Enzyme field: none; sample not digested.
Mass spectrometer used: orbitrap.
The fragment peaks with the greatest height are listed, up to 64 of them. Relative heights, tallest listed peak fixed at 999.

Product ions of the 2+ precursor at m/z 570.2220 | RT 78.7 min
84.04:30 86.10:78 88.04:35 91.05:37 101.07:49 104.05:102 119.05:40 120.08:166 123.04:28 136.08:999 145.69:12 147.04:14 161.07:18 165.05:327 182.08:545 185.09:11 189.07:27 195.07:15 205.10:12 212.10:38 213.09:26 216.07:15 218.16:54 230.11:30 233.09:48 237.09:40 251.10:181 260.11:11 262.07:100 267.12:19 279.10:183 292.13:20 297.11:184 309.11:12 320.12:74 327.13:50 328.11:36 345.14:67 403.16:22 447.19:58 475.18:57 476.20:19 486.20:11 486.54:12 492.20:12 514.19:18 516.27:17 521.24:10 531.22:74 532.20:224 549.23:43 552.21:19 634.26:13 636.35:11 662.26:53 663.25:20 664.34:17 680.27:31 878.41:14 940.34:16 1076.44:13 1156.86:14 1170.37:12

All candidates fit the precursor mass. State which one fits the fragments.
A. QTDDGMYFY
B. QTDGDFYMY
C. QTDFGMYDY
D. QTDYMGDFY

C, which is QTDFGMYDY. The b and y ion matches total 4 for A, 3 for B, 7 for C and 3 for D.

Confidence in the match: 99%
Identified fragments: 84.04 immonium Q-NH3, 88.04 immonium D, 101.07 a1, 104.05 immonium M, 120.08 immonium F, 136.08 immonium Y, 161.07 int. GM-CO, 182.08 y1, 189.07 int. GM, 205.10 int. FG, 212.10 b2-H2O, 213.09 b2-NH3, 230.11 b2, 279.10 y2-H2O, 297.11 y2, 320.12 int. DFG, 327.13 b3-H2O, 328.11 b3-NH3, 345.14 b3, 475.18 b4-NH3, 492.20 b4, 531.22 b5-H2O, 532.20 b5-NH3, 549.23 b5, 662.26 b6-H2O, 663.25 b6-NH3, 680.27 b6, 940.34 b8-H2O